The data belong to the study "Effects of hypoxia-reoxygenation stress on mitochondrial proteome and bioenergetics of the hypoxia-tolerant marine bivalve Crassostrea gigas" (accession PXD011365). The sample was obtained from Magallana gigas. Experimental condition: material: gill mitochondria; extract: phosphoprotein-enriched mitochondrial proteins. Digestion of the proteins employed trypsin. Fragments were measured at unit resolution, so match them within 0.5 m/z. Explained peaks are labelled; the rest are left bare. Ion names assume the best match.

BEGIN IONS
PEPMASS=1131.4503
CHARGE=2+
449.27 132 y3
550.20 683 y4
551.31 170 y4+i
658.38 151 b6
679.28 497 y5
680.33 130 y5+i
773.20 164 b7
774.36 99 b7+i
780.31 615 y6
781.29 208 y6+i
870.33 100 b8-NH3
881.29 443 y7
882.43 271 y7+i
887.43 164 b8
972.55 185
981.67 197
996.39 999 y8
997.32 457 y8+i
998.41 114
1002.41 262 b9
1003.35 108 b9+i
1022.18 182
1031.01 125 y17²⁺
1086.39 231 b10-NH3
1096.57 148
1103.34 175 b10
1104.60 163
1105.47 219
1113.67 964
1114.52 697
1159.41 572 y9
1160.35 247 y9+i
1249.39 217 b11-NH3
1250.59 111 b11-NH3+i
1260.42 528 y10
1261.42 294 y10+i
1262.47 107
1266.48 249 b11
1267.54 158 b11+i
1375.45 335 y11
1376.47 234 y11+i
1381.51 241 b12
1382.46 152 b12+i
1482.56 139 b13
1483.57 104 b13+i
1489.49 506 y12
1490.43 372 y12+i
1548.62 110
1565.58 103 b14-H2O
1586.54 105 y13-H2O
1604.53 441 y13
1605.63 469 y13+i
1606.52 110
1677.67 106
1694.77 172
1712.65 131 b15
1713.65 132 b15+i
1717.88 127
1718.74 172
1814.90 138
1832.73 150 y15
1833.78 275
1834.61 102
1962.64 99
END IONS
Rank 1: NSVEDLDNDTYDTTETC[Carbamidomethyl]NR
Match confidence: 0.90
Elemental formula: C88H136N26O42S
Calculated mass: 2260.9026 Da
Error: -7.3 ppm
Matched intensity: 74%
Bonds covered: 13 of 18
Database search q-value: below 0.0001
Precursor neutral mass: 2260.886 Da